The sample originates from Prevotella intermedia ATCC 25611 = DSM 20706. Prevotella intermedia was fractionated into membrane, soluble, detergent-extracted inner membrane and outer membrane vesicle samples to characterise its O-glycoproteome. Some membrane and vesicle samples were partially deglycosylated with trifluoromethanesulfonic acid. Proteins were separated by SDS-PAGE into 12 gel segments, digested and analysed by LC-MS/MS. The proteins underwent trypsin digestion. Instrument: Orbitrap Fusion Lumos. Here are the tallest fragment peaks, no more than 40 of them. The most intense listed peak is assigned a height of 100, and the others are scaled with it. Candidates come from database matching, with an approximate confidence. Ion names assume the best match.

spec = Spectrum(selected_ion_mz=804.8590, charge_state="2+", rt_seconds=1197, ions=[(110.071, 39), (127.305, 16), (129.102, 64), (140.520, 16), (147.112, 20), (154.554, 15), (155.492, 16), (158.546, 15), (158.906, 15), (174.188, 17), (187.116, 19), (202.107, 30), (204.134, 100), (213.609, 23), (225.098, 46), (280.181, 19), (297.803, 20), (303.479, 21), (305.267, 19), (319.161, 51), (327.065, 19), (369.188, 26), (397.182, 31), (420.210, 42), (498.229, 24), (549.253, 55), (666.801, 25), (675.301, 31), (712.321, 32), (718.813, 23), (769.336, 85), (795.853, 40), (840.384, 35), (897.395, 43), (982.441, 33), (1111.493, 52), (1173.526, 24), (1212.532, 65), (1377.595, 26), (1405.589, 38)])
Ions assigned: y1+ +K (147.112), y2+ +G (204.134), y3+ +D (319.161), y4+ +T (420.210), y5+ +E (549.253), y7+ +GY (769.336), y13++ (718.813), b7+ (712.321), b9+ +QG (897.395), b13+ (1405.589), y1-H2O+ (129.102), prec-H2O++ (795.853), Imm-H (110.071)
Top candidate: ATAHAEMQGYETDGK
Confidence: 0.90
Mods: none; Molecular formula: C66H101N19O26S; Theoretical neutral mass: 1607.6886 Da; Error: +9.2 ppm; Intensity explained: 48%; Bond coverage: 9 of 14; Protein: PorT family protein (CUC04_04365, A0A2G9IFZ3); Position in protein: 142-156; Species: Prevotella intermedia; Measured neutral mass: 1607.703 Da; Order not fixed by the main ion series: A1-T2, A3-M7